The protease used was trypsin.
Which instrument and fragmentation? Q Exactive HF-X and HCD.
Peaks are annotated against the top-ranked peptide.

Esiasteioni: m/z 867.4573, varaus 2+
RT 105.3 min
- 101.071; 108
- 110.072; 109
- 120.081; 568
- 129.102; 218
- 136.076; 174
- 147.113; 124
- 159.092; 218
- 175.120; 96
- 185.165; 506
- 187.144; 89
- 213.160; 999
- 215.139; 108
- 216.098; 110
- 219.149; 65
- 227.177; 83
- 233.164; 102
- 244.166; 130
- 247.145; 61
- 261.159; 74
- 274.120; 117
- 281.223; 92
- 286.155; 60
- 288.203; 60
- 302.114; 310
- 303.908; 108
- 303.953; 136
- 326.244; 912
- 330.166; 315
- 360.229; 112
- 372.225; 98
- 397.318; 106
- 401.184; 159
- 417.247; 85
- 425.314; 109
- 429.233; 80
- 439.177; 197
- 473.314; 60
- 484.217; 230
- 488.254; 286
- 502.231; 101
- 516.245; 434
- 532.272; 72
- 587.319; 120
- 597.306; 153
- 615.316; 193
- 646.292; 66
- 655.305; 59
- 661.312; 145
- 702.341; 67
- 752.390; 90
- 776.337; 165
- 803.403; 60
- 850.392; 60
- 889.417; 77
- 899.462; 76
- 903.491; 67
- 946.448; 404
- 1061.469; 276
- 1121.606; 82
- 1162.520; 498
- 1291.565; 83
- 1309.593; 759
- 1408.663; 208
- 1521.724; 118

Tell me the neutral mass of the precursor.
It comes to 1732.900 Da, via (m/z − 1.00728) × 2.

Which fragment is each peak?
175.120 [y(1)+]; 417.247 [y(3)+]; 532.272 [y(4)+]; 661.312 [y(5)+]; 776.337 [y(6)+]; 889.417 [y(7)+]; 946.448 [y(8)+]; 1061.469 [y(9)+]; 1162.520 [y(10)+]; 1309.593 [y(11)+]; 655.305 [y(11)++]; 1408.663 [y(12)+]; 1521.724 [y(13)+]; 213.160 [b(2)+]; 326.244 [b(3)+]; 425.314 [b(4)+]; 286.155 [y(2)-H2O+]; 1291.565 [y(11)-H2O+]; 646.292 [y(11)-H2O++]; 185.165 [a(2)+]; 397.318 [a(4)+]; 219.149 [VF-CO internal]; 227.177 [LL internal]; 247.145 [VF internal]; 360.229 [LVF internal]; 473.314 [LLVF internal]; 120.081 [imm F]

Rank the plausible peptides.
VLLVFTDGLDEDLER - 90%

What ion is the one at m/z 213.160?
Ion b(2)+ is the peak at m/z 213.160: the first 2 residues (VL), charge 1+.

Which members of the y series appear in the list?
y1, y3, y4, y5, y6, y7, y8, y9, y10, y11, y12 and y13.